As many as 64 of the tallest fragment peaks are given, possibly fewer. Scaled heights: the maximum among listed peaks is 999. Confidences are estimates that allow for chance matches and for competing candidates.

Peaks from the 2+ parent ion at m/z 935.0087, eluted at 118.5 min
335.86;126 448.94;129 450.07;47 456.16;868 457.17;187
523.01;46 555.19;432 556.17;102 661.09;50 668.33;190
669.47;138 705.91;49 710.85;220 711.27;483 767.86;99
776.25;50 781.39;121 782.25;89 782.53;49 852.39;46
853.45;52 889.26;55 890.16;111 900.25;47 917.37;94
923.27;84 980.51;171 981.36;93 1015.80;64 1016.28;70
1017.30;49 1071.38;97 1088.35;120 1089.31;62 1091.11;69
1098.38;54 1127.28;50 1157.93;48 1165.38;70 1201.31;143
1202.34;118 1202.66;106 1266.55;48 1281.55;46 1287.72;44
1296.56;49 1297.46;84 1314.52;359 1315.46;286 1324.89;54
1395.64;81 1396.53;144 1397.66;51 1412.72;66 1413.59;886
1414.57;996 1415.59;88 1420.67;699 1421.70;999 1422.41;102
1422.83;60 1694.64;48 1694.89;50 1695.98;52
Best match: DYGLPDDIQALLVPALR [firm]
Mods: none; Theoretical neutral mass: 1868.0044 Da; Share of listed intensity explained: 62%; Cleavages seen: 11 of 16; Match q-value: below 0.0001; Order not fixed by the main ion series: D1-G3, P5-D6, P14-L16
Marked peaks:
mz,ion
335.86,b3
448.94,b4
450.07,b4 M+1
456.16,y4
457.17,y4 M+1
555.19,y5
556.17,y5 M+1
661.09,b6
668.33,y6
711.27,y13^2
767.86,y14^2
776.25,b7
781.39,y7
852.39,y8
889.26,b8
980.51,y9
981.36,y9 M+1
1017.30,b9
1071.38,b10-NH3
1088.35,b10
1089.31,b10 M+1
1201.31,b11
1202.34,b11 M+1
1296.56,b12-H2O
1297.46,b12-NH3
1314.52,b12
1315.46,b12 M+1
1395.64,b13-H2O
1396.53,b13-NH3
1397.66,b13-NH3 M+1
1413.59,b13
1420.67,y13
1694.89,b16
1695.98,b16 M+1

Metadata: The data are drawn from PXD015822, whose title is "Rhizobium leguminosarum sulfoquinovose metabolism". This sample is of Rhizobium cf. leguminosarum origin. Experimental condition: material: whole cell lysate; treatment: sulfoquinovose. Digestion protease: trypsin. Spectra were recorded on LTQ Orbitrap Elite using CID fragmentation. Fragments were measured at unit resolution, so match them within 0.5 m/z.